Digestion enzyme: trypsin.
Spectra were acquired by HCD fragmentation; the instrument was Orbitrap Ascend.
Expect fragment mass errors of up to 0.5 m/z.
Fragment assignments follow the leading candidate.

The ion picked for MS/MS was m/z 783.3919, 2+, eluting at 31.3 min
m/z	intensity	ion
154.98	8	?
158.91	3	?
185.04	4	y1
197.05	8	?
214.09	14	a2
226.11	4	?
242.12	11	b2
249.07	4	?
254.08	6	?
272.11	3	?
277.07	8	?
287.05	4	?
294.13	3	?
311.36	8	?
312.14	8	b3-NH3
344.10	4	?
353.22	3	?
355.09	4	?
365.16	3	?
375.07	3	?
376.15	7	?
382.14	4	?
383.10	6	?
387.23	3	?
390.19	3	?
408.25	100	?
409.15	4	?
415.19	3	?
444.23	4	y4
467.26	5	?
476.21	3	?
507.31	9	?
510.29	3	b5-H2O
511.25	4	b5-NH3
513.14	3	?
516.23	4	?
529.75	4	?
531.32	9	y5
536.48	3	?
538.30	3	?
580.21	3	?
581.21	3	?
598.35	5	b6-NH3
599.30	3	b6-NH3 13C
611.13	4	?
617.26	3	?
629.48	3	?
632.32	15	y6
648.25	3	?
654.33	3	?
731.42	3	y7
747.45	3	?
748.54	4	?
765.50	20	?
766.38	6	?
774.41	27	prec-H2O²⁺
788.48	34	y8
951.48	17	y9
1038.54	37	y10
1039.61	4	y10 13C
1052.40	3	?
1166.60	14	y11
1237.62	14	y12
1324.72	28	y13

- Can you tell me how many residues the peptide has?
  Residues: 15.

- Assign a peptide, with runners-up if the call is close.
  QLSAQSYGVTSSTAR[Label:13C(6)15N(4)] - 99%